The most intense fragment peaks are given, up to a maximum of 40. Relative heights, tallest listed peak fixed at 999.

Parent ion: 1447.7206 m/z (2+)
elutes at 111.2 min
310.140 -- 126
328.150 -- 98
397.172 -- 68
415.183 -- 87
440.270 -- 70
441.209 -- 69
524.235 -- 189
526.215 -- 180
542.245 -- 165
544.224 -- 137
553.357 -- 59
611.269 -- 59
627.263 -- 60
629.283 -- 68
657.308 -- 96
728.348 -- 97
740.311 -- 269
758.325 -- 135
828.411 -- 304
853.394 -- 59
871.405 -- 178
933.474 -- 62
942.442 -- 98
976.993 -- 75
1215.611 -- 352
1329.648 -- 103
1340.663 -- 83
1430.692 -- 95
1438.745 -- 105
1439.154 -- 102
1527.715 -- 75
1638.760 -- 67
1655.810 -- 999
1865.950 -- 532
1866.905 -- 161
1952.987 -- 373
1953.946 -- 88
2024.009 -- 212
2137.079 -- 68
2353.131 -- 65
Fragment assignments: [(310.14, "PTE-18 internal"), (328.15, "PTE internal"), (415.18, "PTES internal"), (440.27, "y(3)"), (441.21, "PQTN internal"), (524.24, "b(5)-18"), (542.25, "b(5)"), (544.22, "PTESE internal"), (553.36, "y(4)"), (611.27, "b(6)-18"), (629.28, "b(6)"), (657.31, "PTESEL internal"), (740.31, "b(7)-18"), (758.33, "b(7)"), (828.41, "y(14)^2"), (853.39, "b(8)-18"), (871.41, "b(8)"), (933.47, "y(16)^2"), (942.44, "b(9)"), (976.99, "y(17)^2"), (1215.61, "y(10)"), (1329.65, "y(11)"), (1340.66, "y(24)^2"), (1430.69, "y(12)"), (1655.81, "y(14)"), (1865.95, "y(16)"), (1952.99, "y(17)"), (2024.01, "y(18)"), (2137.08, "y(19)")]
Best hit: [+42.0106]-ATPTESELASPIPQTNPGSYEELHRK (99%)
Formula: C125H196N34O45; Calculated mass: 2893.4094 Da; Mass error: +6.0 ppm; Bonds covered: 13 of 25; From protein: Mitochondrial import receptor subunit TOM40 homolog (tomm-40, Q18090); Protein positions: 2-27; Organism: Caenorhabditis elegans; Precursor neutral mass: 2893.427 Da; Order taken from the database: A1-T2, P3-E5, P11-I12, P13-Q14, P17-E22, H24-K26

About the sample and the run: The study's record names Caenorhabditis elegans and Homo sapiens. Proteins were proteolysed with trypsin. MS/MS on Q Exactive HF, fragmentation by HCD.